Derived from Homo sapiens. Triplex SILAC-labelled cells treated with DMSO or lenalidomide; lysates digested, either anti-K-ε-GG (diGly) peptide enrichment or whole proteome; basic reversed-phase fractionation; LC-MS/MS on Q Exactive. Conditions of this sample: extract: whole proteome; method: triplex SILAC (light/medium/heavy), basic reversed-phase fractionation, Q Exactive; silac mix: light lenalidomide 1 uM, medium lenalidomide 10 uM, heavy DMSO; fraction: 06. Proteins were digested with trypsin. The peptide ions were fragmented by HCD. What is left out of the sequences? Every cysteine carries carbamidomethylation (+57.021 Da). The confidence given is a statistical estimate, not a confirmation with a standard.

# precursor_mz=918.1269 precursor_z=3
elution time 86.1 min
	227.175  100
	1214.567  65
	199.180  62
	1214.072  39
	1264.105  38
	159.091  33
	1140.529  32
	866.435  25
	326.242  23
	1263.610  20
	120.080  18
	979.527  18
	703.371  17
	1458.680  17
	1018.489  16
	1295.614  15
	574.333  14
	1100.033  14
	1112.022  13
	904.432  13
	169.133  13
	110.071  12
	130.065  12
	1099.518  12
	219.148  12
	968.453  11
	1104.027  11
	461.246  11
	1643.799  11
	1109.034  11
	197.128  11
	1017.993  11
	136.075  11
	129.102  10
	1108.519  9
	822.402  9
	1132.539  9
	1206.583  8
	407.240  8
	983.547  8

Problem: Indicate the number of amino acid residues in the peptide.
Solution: The peptide has 24 residues.

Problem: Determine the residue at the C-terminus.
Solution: Arginine, written R.

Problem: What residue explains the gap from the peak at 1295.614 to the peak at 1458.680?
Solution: A residue mass of 163.063, that of tyrosine (Y), matches the observed gap of 163.066.

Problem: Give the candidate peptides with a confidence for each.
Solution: LLVFGGMVEYGKYSNDLYELQASR (confident, 99%)

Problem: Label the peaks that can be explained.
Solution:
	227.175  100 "b2"
	1214.567  65 "y21++ iso1"
	199.180  62 "a2"
	1214.072  39 "y21++"
	1264.105  38 "y22++ iso1"
	159.091  33 "?"
	1140.529  32 "y20++"
	866.435  25 "y7"
	326.242  23 "b3"
	1263.610  20 "y22++"
	120.080  18 "Imm-F"
	979.527  18 "y8"
	703.371  17 "y6"
	1458.680  17 "y12"
	1018.489  16 "y17++ iso1"
	1295.614  15 "y11"
	574.333  14 "y5"
	1100.033  14 "?"
	1112.022  13 "y19++"
	904.432  13 "?"
	169.133  13 "?"
	110.071  12 "?"
	130.065  12 "?"
	1099.518  12 "?"
	219.148  12 "?"
	968.453  11 "y16++"
	1104.027  11 "?"
	461.246  11 "y4"
	1643.799  11 "y14"
	1109.034  11 "?"
	197.128  11 "?"
	1017.993  11 "y17++"
	136.075  11 "Imm-Y"
	129.102  10 "?"
	1108.519  9 "?"
	822.402  9 "y14++"
	1132.539  9 "?"
	1206.583  8 "?"
	407.240  8 "?"
	983.547  8 "?"

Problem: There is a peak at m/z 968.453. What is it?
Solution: m/z 968.453 corresponds to y16++, i.e. the last 16 residues (EYGKYSNDLYELQASR), charge 2+.